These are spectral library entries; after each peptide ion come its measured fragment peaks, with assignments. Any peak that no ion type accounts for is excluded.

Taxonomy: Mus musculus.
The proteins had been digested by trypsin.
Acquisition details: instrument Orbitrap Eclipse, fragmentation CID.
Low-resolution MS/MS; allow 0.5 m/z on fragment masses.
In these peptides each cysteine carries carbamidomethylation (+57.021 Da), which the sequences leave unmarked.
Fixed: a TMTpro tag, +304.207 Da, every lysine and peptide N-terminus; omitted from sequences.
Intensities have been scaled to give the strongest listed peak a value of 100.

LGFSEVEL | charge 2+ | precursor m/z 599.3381
243.13 | 20.6 = y2-H2O
261.14 | 25.4 = y2
360.20 | 6.3 = y3
418.34 | 4.2 = b1
576.42 | 5.8 = y5
590.42 | 12.6 = precursor-H2O^2
622.48 | 11.4 = b3
709.56 | 5.6 = b4
838.53 | 43.0 = b5
839.57 | 3.5 = b5+i
937.60 | 100.0 = b6
1066.57 | 13.3 = b7
Confidence: very strong, 99%